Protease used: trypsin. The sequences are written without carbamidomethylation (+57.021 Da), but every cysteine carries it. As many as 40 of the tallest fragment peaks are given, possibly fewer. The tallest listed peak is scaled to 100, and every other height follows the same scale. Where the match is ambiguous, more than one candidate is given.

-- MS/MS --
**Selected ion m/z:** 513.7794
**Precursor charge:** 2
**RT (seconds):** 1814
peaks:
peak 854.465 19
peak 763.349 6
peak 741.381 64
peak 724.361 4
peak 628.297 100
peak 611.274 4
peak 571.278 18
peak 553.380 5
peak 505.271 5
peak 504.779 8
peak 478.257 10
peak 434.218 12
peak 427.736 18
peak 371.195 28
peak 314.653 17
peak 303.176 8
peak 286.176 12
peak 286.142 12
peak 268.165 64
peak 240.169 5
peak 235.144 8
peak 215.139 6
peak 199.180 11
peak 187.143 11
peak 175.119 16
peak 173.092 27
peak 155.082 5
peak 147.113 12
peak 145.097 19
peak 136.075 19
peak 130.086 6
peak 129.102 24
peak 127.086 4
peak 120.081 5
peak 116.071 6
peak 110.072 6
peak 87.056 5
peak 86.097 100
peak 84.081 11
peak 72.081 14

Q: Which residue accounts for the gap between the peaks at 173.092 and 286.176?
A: The residue matching the gap of 113.084 is leucine or isoleucine (L/I), residue mass 113.084.

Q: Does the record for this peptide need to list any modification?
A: The answer is no.

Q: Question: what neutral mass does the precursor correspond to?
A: The neutral mass is 1025.544 Da, from (m/z − 1.00728) × 2.

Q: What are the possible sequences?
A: ATILGHMQR - 0.99

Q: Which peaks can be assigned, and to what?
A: immonium L/I (86.097); immonium H (110.072); a2+ (145.097); b2-H2O+ (155.082); b2+ (173.092); y1+ (175.119); internal-TI-CO (187.143); internal-TI (215.139); b3-H2O+ (268.165); y4++ (286.142); b3+ (286.176); y2+ (303.176); y5++ (314.653); y6++ (371.195); y7++ (427.736); y3+ (434.218); y8++ (478.257); y4+ (571.278); y5-NH3+ (611.274); y5+ (628.297); y6-NH3+ (724.361); y6+ (741.381); y7+ (854.465)